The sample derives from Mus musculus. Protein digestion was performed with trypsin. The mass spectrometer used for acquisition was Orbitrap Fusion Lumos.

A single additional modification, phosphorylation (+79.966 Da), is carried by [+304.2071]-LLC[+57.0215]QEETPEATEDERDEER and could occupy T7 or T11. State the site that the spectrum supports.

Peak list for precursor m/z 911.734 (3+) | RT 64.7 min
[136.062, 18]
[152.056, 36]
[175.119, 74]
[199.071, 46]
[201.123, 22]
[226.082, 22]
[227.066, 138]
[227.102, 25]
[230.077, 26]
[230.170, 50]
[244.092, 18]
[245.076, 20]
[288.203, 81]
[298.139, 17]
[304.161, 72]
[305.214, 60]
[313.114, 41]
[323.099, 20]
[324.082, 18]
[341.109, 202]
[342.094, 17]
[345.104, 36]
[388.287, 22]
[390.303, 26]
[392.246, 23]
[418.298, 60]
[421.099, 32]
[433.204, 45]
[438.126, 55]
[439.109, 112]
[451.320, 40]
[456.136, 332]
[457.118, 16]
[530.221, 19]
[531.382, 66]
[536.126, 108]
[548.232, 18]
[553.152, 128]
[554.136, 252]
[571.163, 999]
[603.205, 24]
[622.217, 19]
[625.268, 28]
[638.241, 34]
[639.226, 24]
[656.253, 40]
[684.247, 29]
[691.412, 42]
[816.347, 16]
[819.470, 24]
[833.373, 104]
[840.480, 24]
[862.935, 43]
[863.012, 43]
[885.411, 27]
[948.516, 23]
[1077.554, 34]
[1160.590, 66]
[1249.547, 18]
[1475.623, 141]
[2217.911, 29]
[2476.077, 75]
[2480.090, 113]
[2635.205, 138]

The modification must be on T7, not on T11, to fit y10^2 at 625.268 and y12 at 1475.623. Site: T7. Peptide: [+304.2071]-LLC[+57.0215]QEET[+79.9663]PEATEDERDEER.

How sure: confident
Assigned peaks:
ion	m/z
y12	1475.623
y6	833.373
y1	175.119
y2	304.161
b2	531.382
b7-H3PO4	1160.590
intact tag	305.214
b1	418.298
y3	433.204
b3	691.412
b6	1077.554
y18-H3PO4	2217.911
y10^2	625.268
a1	390.303
b4	819.470
b5	948.516
y4-H2O	530.221
y4	548.232
y6-NH3	816.347